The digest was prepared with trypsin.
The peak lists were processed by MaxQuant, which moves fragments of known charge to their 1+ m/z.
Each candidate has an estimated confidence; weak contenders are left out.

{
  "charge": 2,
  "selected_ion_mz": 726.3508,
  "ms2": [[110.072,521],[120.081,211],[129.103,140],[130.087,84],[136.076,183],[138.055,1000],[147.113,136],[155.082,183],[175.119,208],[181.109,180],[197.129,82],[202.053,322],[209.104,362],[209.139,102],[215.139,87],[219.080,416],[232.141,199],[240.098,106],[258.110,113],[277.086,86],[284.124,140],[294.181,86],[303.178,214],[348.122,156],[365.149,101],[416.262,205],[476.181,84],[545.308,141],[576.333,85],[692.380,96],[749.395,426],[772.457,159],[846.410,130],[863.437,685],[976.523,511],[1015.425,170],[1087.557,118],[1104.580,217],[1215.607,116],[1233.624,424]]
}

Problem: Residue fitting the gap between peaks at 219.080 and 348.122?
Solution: The interval measures 129.042 and matches glutamate (E), residue mass 129.043.

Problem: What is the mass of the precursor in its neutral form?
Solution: Evaluating 2 × (m/z − 1.00728) gives 1450.687 Da.

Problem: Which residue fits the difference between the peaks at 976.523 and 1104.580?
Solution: A residue mass of 128.059, that of glutamine (Q), matches the observed gap of 128.057.

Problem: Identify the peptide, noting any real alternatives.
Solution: AM[+15.9949]EQLNGFELAGR (confident, 99%)

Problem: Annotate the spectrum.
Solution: {"y8": 863.437, "y9": 976.523, "y7": 749.395, "y11": 1233.624, "b2": 219.080, "y10": 1104.580, "y3": 303.178, "immonium F": 120.081, "y1": 175.119, "y4": 416.262, "y2": 232.141, "b2-CH4SO": 155.082, "b3": 348.122, "y5": 545.308, "b3-CH4SO": 284.124, "y8-NH3": 846.410, "y10-NH3": 1087.557, "y11-H2O": 1215.607, "int EQ": 258.110, "int EQ-H2O": 240.098, "y6": 692.380, "int M[+15.9949]E": 277.086, "b4": 476.181}

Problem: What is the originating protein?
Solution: RNA-binding protein 39 (LOC126910824, A0A2H1WHL4, Spodoptera frugiperda), residues 377 to 389; number of other genes with the same peptide: 1.

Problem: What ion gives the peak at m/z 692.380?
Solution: Identity of m/z 692.380: y6 - the last 6 residues (FELAGR), charge 1+.

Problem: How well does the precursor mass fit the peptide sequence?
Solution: Using the theoretical m/z of 726.3510, one obtains an error of -0.3 ppm.

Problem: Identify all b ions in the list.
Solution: b2, b3 and b4.